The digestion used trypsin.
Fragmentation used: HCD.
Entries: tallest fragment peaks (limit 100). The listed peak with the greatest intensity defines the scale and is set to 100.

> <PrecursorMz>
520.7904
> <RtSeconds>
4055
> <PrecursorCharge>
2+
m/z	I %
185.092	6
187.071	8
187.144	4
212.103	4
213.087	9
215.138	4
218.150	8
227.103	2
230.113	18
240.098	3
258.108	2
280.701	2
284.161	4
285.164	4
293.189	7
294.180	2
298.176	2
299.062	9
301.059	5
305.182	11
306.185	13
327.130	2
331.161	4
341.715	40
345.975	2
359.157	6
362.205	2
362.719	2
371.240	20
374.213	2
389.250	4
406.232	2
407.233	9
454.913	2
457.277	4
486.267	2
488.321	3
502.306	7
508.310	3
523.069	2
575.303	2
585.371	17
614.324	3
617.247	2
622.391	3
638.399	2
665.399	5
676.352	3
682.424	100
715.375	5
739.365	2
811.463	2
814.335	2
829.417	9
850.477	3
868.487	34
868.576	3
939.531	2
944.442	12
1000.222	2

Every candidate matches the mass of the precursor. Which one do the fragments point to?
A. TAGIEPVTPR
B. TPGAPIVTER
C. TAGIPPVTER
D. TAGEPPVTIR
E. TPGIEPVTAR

D.

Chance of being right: 99%
Annotation: 187.071 is internal-GE; 187.144 is internal-TI-CO; 212.103 is b3-H2O; 215.138 is internal-TI; 227.103 is internal-EP; 230.113 is b3; 240.098 is internal-AGE-H2O; 258.108 is internal-AGE; 293.189 is y5 2+; 294.180 is internal-PPV; 298.176 is internal-PVT; 331.161 is a4; 341.715 is y6 2+; 359.157 is b4; 371.240 is y3-H2O; 389.250 is y3; 488.321 is y4; 508.310 is internal-PPVTI; 585.371 is y5; 665.399 is y6-NH3; 682.424 is y6; 811.463 is y7; 850.477 is y8-H2O; 868.487 is y8; 939.531 is y9